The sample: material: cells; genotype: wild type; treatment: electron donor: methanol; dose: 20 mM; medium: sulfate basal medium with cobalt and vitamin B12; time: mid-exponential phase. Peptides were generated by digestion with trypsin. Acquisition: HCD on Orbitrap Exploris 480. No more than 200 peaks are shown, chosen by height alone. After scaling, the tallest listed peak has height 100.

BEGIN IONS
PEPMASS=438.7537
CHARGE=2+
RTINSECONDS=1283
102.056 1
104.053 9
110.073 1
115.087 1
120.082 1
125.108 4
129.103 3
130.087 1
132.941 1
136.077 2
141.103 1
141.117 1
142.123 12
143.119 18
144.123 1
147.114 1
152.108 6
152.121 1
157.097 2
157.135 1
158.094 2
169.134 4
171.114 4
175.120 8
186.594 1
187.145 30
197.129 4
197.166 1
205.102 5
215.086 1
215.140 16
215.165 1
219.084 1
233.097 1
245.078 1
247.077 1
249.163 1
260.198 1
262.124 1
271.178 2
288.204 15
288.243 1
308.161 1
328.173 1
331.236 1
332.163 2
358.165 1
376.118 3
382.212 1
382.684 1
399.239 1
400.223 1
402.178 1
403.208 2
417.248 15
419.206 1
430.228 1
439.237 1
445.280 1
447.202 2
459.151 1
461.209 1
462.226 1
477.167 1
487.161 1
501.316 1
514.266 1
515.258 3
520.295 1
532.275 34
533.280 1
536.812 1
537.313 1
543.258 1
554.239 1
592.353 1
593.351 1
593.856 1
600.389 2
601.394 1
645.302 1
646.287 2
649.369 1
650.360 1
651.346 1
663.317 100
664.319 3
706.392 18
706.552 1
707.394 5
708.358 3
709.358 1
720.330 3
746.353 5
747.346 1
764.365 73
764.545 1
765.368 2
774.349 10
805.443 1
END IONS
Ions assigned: none made
ID: no peptide assigned